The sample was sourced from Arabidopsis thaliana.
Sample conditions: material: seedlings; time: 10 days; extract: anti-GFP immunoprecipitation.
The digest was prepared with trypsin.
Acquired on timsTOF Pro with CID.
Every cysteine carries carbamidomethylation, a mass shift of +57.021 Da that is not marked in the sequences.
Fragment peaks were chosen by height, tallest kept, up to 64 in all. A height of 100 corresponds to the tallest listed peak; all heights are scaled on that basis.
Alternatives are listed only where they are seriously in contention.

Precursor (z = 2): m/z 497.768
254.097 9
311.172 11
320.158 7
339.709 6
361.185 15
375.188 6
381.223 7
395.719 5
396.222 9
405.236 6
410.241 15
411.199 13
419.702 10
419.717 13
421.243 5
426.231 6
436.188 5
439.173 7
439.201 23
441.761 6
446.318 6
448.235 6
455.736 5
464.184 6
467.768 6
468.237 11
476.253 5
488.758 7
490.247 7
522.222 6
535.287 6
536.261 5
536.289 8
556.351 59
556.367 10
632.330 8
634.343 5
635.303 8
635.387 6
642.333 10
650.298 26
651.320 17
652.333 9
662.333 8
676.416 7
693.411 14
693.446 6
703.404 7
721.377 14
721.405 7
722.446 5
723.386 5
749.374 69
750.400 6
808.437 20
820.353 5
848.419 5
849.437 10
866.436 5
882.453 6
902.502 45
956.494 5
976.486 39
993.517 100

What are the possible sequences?
SVDHPNVVK (secure, 99%)

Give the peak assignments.
311.17 [internal-PNV] | 375.19 [b7(2+)] | 395.72 [y7-H2O(2+)] | 410.24 [internal-PNVV] | 439.20 [b4] | 448.24 [internal-HPNV] | 536.26 [b5] | 556.35 [y5] | 650.30 [b6] | 693.41 [y6] | 749.37 [b7] | 808.44 [y7] | 848.42 [b8]

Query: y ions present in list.
y5, y6 and y7.

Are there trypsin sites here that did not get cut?
Count: 0.

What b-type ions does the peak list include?
b4, b5, b6, b7 and b8.

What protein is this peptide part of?
Mitogen-activated protein kinase kinase 5 (MKK5, Q8RXG3), residues 122 to 130.